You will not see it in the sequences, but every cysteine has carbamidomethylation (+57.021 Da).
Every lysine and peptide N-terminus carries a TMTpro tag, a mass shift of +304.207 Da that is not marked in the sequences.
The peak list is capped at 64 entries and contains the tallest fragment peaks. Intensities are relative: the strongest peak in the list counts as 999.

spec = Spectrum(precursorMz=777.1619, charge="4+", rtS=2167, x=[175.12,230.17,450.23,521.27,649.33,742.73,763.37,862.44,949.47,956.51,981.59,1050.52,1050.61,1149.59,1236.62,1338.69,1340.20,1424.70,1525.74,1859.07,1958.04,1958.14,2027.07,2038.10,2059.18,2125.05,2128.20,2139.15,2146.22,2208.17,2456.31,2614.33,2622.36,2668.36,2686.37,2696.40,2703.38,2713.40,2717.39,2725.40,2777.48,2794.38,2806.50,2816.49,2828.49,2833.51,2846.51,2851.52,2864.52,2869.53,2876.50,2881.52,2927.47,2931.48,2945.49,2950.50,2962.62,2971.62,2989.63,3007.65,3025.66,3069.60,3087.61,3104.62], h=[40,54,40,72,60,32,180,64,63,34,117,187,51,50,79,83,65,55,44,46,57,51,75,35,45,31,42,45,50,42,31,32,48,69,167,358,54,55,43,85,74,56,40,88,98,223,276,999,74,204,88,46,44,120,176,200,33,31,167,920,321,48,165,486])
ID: KEDS[Phospho]KTSTSVTSVNQASTSR, probability 98%
Calculated mass: 3104.6172 Da
Precursor mass error: +0.4 ppm
Taxon: Rattus norvegicus
Stretches of unproven order: K1-D3, S7-T8, S17-S19
Labelled peaks: {"175.12": "y1", "450.23": "y4", "521.27": "y5", "649.33": "y6", "763.37": "y7", "862.44": "y8", "949.47": "y9", "981.59": "b3", "1050.52": "y10", "1050.61": "b4-H3PO4", "1149.59": "y11", "1236.62": "y12", "1424.70": "y14", "1525.74": "y15", "1859.07": "b9-H3PO4", "1958.04": "y16", "1958.14": "b10-H3PO4", "2027.07": "y17-H3PO4", "2038.10": "b10-H2O", "2059.18": "b11-H3PO4", "2125.05": "y17", "2139.15": "b11-H2O", "2146.22": "b12-H3PO4", "2725.40": "b17-H2O"}

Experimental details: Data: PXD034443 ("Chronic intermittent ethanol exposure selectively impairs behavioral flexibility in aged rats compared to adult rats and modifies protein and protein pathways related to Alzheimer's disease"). This sample is of Rattus norvegicus origin. Sample details: material: hippocampus; time: young adult (8 weeks old at start); tmt mix: ethanol gavage and water gavage rats; fraction: 24. The protease here was trypsin. The measurements were made on Q Exactive HF.